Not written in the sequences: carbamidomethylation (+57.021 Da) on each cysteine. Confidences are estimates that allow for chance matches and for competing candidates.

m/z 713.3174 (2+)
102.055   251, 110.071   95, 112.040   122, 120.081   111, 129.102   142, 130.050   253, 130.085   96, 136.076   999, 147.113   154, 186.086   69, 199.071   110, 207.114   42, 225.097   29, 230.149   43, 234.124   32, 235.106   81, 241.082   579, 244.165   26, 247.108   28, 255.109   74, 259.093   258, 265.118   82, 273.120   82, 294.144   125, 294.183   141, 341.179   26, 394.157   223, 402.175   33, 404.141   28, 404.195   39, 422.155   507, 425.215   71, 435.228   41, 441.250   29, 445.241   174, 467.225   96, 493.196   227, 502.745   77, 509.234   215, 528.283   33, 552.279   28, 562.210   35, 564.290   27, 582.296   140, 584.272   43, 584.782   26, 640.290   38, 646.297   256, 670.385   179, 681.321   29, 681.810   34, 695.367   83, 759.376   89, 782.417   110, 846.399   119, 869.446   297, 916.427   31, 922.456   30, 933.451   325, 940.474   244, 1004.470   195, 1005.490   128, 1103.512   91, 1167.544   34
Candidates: {"[Acetyl]-SEYASSIHSQM[Oxidation]K": "99%"}
Mods: acetylation on the N-terminus and oxidation on M11
Calculated monoisotopic mass: 1424.6242 Da
Precursor error: -2.8 ppm
Bonds covered: 10 of 11
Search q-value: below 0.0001
Matched peaks: imm(Y) at 136.076, b2-18 at 241.082, b3 at 422.155, y8 at 933.451, y8-64 at 869.446, b2 at 259.093, y5 at 646.297, b1 at 130.050, a1 at 102.055, b4 at 493.196, a3 at 394.157, y4 at 509.234, y9 at 1004.470, y4-64 at 445.241, y1 at 147.113, y1-18 at 129.102, y5-64 at 582.296, y2 at 294.144, y7 at 846.399, y7-64 at 782.417, y1-17 at 130.085, y8^2 at 467.225, imm(H) at 110.071, y6 at 759.376, YA internal at 235.106, y9^2 at 502.745, SSIH internal at 425.215, y10^2 at 584.272, y2-64 at 230.149, YA-28 internal at 207.114, y8-64^2 at 435.228, y3-18 at 404.195, y11-17^2 at 640.290, b5-18 at 562.210, y10 at 1167.544, y8-17 at 916.427, parent-64^2 at 681.321, HS internal at 225.097, b3-18 at 404.141, y10-64^2 at 552.279

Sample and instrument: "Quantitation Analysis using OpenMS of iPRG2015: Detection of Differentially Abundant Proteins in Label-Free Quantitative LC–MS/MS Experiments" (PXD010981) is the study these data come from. Sample source (organism): Saccharomyces cerevisiae. Experimental condition: strain: S288c (ATCC 204508); material: tryptic digest of whole cells with spiked-in protein digests; spike-in mixture: sample 1. The protease here was trypsin. Spectra from Q Exactive, fragmentation method HCD.